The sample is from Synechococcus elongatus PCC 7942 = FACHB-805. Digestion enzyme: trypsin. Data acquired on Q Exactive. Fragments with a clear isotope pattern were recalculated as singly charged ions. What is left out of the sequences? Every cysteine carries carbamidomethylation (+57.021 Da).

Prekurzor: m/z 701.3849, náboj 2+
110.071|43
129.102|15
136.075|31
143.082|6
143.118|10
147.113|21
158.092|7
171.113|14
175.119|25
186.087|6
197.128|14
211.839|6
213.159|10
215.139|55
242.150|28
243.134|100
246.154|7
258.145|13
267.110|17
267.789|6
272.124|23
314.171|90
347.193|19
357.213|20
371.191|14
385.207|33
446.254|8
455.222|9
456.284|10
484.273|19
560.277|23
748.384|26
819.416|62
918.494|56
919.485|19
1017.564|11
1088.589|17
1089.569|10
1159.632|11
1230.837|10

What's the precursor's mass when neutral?
First m/z − 1.00728, then × 2: 1400.755 Da.

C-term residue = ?
Lysine, K.

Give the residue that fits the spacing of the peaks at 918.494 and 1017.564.
A gap of 99.070 fits valine (V), residue mass 99.068.

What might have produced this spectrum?
LEAAVVASQSVAEK, 99%

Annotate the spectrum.
129.102 [y1-H2O], 143.082 [int AA], 143.118 [int AV-CO], 147.113 [y1], 171.113 [int AV], 215.139 [a2], 242.150 [int AAV], 243.134 [b2], 258.145 [y2-H2O], 272.124 [int EAA], 314.171 [b3], 347.193 [y3], 357.213 [a4], 371.191 [int EAAV], 385.207 [b4], 446.254 [y4], 456.284 [a5], 484.273 [b5], 748.384 [y7], 819.416 [y8], 918.494 [y9], 1017.564 [y10], 1088.589 [y11], 1159.632 [y12]